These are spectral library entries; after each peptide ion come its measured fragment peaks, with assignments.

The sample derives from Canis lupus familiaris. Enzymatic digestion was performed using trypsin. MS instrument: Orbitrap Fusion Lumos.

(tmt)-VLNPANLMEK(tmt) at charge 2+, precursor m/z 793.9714
106.07 3
109.48 3
135.54 4
137.25 4
144.05 4
147.94 5
147.97 71
149.33 4
160.16 4
163.53 4
171.40 4
176.16 5
186.15 8
196.44 4
206.03 4
211.99 4
230.17 100 tag ion
283.14 8 int(NPA)
293.11 5
301.24 40 a1
307.11 4
315.26 4
329.24 49 b1
358.23 9
376.28 31 y1
442.32 31 b2
471.31 8
489.36 9
505.32 17 y2
528.37 9 a3
556.37 56 b3
618.38 8
636.36 23 y3
724.45 11 b5
749.44 13 y4
761.70 6
785.46 16 parent-NH3 2+
798.48 6
838.50 14 b6
863.49 16 y5
951.58 11 b7
1031.58 59 y7
1082.63 7 b8
1145.62 17 y8
1166.71 6
1258.71 17 y9
1357.78 7
1429.82 10
1431.82 8
1432.82 18
Estimated confidence: near certain